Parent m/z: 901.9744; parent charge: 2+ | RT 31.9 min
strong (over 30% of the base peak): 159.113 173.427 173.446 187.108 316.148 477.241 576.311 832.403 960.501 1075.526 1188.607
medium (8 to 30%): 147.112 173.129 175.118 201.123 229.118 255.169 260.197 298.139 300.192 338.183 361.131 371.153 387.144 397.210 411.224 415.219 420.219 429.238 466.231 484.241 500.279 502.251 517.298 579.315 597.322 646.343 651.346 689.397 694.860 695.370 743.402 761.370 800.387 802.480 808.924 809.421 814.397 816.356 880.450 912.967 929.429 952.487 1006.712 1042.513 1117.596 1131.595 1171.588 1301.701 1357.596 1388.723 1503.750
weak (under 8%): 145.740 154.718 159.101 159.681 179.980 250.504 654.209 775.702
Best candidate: SVIDSILDKADEQEIK
Confidence: 99%
Formula: C77H131N19O30; Cleavages seen: 13 of 15; Protein's organism: Clostridioides difficile; Precursor neutral mass: 1801.934 Da; Residues whose order the peaks leave open: S1-V2, Q13-E14
Ion assignments: y1 (147.112); a2 (159.113); internal-SI-CO (173.129); b2 (187.108); internal-SI (201.123); internal-ID (229.118); y2 (260.197); internal-IDS-H2O (298.139); b3 (300.192); internal-IDS (316.148); b4-H2O (397.210); b4 (415.219); internal-IDSI (429.238); b5-H2O (484.241); y4-NH3 (500.279); b5 (502.251); y4 (517.298); b11²⁺ (579.315); b6-H2O (597.322); y5 (646.343); y11²⁺ (651.346); y12²⁺ (694.860); y6 (761.370); y14²⁺ (808.924); y14²⁺ isotope (809.421); y7-H2O (814.397); y7 (832.403); y8 (960.501); y9 (1075.526); y10-NH3 (1171.588); y10 (1188.607); y11 (1301.701); y12 (1388.723); y13 (1503.750)

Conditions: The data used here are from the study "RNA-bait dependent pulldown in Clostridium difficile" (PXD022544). Sample from Clostridioides difficile 630. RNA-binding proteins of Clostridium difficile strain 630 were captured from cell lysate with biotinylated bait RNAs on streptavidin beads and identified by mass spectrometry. Bait RNAs coupled to adaptor-biotin streptavidin Dynabeads M-270; lysate applied, washed, eluted with LDS sample buffer; LC-MS/MS on Orbitrap Fusion. Recorded for this sample: strain: 630; material: cell lysate; extract: RNA-bait pull-down eluate (streptavidin beads). The digestion used trypsin. The spectra come from Orbitrap Fusion, and fragmentation was by HCD.